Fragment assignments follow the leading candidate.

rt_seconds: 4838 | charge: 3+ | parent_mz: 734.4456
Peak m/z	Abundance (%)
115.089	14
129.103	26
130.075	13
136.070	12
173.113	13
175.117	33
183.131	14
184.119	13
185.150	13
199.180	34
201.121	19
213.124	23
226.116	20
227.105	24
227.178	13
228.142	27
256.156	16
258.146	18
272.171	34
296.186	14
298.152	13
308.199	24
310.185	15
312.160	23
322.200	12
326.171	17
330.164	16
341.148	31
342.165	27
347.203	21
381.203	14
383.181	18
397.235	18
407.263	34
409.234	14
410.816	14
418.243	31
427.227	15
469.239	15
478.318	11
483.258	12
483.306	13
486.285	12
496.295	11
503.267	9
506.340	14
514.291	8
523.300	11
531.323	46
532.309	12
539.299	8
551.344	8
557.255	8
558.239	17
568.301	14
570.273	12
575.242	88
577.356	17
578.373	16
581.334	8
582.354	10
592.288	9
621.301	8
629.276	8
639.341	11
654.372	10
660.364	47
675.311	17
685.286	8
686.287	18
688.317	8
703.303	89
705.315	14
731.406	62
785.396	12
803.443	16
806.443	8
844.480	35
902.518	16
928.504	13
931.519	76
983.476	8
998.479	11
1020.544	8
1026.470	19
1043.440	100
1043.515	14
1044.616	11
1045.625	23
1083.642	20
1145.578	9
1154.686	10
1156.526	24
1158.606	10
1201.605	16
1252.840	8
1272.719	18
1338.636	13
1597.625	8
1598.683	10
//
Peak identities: 1083.642 y(9) | 1154.686 y(10) +A | 1044.616 y(19)^2 | 227.178 b(2) +IL | 129.103 y(1)-H2O | 258.146 y(2)-NH3 | 199.180 a(2)
Call: ILESVPPIVVAPEVLELKQK
Posterior probability: 60%
Not ruled out: other [40%]
Probable second peptide in the scan: TSRDDQPQDLLSLAELAATR [z=3] - 175.117 y(1) | 347.203 y(3) | 418.243 y(4) | 531.323 y(5) | 575.242 b(5) | 660.364 y(6) | 703.303 b(6) | 731.406 y(7) | 931.519 y(9) | 1043.440 b(9) | 1156.526 b(10) | 1272.719 y(12)

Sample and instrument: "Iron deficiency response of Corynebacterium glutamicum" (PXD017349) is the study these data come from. Sample from Corynebacterium glutamicum ATCC 13032. Experimental condition: strain: ATCC 13032; genotype: wild type; material: cells; medium: glucose minimal medium; time: late exponential phase; treatment: regular iron; dose: 36 µM iron. Proteolytic enzyme: trypsin. The instrument used was TripleTOF 6600.